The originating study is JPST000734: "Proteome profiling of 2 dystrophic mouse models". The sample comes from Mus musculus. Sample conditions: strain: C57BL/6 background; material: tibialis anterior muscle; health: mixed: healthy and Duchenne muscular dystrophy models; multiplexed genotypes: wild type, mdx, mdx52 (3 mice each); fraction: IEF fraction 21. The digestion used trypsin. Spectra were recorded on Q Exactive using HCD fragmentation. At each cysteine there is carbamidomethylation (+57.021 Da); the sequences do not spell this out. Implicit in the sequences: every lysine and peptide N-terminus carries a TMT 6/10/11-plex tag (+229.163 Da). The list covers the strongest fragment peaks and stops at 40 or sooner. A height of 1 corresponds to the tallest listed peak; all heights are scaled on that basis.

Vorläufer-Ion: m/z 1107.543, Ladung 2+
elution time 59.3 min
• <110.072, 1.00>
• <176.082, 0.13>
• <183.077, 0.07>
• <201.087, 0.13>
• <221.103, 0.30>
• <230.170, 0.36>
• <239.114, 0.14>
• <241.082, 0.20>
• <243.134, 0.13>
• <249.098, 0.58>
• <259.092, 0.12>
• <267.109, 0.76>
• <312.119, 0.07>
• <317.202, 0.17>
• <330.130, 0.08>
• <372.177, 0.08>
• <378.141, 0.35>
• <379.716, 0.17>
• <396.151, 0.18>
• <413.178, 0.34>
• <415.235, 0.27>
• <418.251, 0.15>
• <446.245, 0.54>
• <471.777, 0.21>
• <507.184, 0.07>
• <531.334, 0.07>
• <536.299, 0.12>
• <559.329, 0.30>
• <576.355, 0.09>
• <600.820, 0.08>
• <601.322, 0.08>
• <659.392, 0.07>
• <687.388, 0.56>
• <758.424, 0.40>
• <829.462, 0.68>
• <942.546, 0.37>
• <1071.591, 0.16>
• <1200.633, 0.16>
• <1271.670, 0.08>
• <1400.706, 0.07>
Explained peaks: 110.072 imm H; 183.077 internal EA-H2O; 201.087 internal EA; 230.170 intact tag; 239.114 internal EH-CO; 243.134 internal EL; 249.098 internal EH-H2O; 259.092 y2-H2O; 267.109 internal EH; 312.119 internal EEA-H2O; 317.202 b1; 330.130 internal EEA; 372.177 internal LEE; 396.151 y3-H2O; 418.251 a2; 446.245 b2; 531.334 a3; 559.329 b3; 659.392 a4; 687.388 b4; 758.424 b5; 829.462 b6; 942.546 b7; 1071.591 b8; 1200.633 b9; 1271.670 b10; 1400.706 b11
Shortlist:
  SELQAALEEAEASLEHEE, very likely, 90%
Modifications: only the fixed ones
Theoretical neutral mass: 2213.0538 Da
Matched intensity: 76%
Bonds covered: 11 of 17
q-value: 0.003
Protein: Myosin-1 (Myh1, Q5SX40)
Protein positions: 1545-1562
Taxon: Mus musculus
Precursor neutral mass: 2213.071 Da
Order not shown by the fragments: A12-E18